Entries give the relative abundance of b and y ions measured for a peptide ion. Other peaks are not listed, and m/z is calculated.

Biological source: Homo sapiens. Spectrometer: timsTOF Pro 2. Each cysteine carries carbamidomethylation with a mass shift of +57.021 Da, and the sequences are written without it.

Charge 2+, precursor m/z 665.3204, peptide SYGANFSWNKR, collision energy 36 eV
308.124:100 "b3"
603.336:60 "y4"
640.273:60 "b6"
1079.538:42 "y9"
379.161:33 "b4"
690.368:30 "y5"
417.257:17 "y3"
837.437:13 "y6"

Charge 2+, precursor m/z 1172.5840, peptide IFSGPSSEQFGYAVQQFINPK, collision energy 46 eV
874.478:100 "y7"
358.208:73 "y3"
1137.521:73 "b11"
244.166:64 "y2"
589.298:64 "b6"
471.293:63 "y4"
618.361:59 "y5"
1264.668:59 "y11"
1668.838:59 "y14"
746.420:58 "y6"
933.431:53 "b9"
973.547:46 "y8"
1470.690:38 "b14"
805.373:37 "b8"
1411.737:32 "y12"
1539.795:31 "y13"
502.266:29 "b5"
1044.584:29 "y9"
1300.584:29 "b12"
1080.500:28 "b10"
676.330:17 "b7"
1207.647:15 "y10"
1371.622:14 "b13"
1598.749:14 "b15"

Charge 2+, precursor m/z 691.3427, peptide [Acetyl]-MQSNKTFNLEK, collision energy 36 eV
389.239:100 "y3"
1106.530:85 "b9"
1080.568:82 "y9"
503.282:79 "y4"
1208.627:77 "y10"
993.536:71 "y8"
751.398:62 "y6"
993.446:56 "b8"
879.403:48 "b7"
276.155:45 "y2"
389.149:45 "b3"
302.117:33 "b2"
732.334:33 "b6"
879.493:33 "y7"
650.351:17 "y5"

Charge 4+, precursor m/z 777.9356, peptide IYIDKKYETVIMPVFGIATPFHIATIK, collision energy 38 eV
514.300:100 "y9²⁺"
277.155:62 "b2"
463.777:57 "y8²⁺"
432.282:56 "y4"
1415.805:53 "y13"
749.405:52 "b12²⁺"
806.466:52 "y15²⁺"
505.266:51 "b4"
926.546:51 "y8"
1140.621:48 "b20²⁺"
928.529:46 "y17²⁺"
627.342:45 "b10²⁺"
1098.631:45 "y10"
761.456:42 "b6"
1268.736:41 "y12"
634.872:38 "y12²⁺"
545.366:37 "y5"
683.884:37 "b11²⁺"
1514.873:37 "y14"
708.406:35 "y13²⁺"
361.245:34 "y3"
949.510:34 "b16²⁺"
871.987:30 "y16²⁺"
1028.587:30 "y19²⁺"
682.425:28 "y6"
1154.609:27 "b9"
341.716:26 "y6²⁺"
1006.052:25 "b17²⁺"
1211.715:25 "y11"
1366.762:25 "b11"
415.250:25 "y7²⁺"
924.519:24 "b7"
527.284:23 "b8²⁺"
757.940:23 "y14²⁺"
549.819:22 "y10²⁺"
829.493:22 "y7"
1253.678:22 "b10"
577.808:21 "b9²⁺"
1027.594:21 "y9"
1238.687:13 "y22²⁺"
633.361:11 "b5"
847.465:11 "b14²⁺"
1497.802:11 "b12"
1611.926:11 "y15"

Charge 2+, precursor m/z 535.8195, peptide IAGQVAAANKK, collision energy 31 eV
389.251:100 "y3"
886.510:80 "y9"
957.548:73 "y10"
602.362:72 "y6"
701.430:72 "y7"
460.288:69 "y4"
531.325:41 "y5"

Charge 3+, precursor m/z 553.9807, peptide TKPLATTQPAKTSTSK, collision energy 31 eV
523.272:100 "y5"
410.232:94 "y8²⁺"
610.828:91 "y12²⁺"
819.457:85 "y8"
524.785:84 "y10²⁺"
505.287:83 "b10²⁺"
715.896:80 "y14²⁺"
1048.563:80 "y10"
1149.611:70 "y11"
511.324:58 "b5"
575.309:55 "y11²⁺"
722.404:43 "y7"
422.225:35 "y4"
947.516:16 "y9"
1220.648:16 "y12"
651.367:14 "y6"
667.370:14 "y13²⁺"

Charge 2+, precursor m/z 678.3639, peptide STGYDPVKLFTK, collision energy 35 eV
832.529:100 "y7"
636.408:79 "y5"
395.229:34 "y3"
621.251:27 "b6"
961.499:23 "b9"
1209.615:23 "b11"
524.199:22 "b5"
947.556:21 "y8"
1108.567:19 "b10"
508.313:10 "y4"
735.476:10 "y6"
1167.641:10 "y10"
248.160:9 "y2"

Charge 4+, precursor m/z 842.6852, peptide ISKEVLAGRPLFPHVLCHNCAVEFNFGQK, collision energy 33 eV
805.846:100 "y13²⁺"
557.329:83 "b5"
656.393:82 "b12²⁺"
1311.778:62 "b12"
1450.653:62 "y12"
458.261:42 "b4"
329.218:41 "b3"
657.301:39 "y11²⁺"
1028.070:39 "b18²⁺"
479.261:37 "y4"
959.540:35 "b17²⁺"
1313.594:35 "y11"
725.830:34 "y12²⁺"
332.193:31 "y3"
1039.521:28 "y9"
968.484:21 "y8"
1199.551:18 "y10"
741.451:15 "b7"
869.415:15 "y7"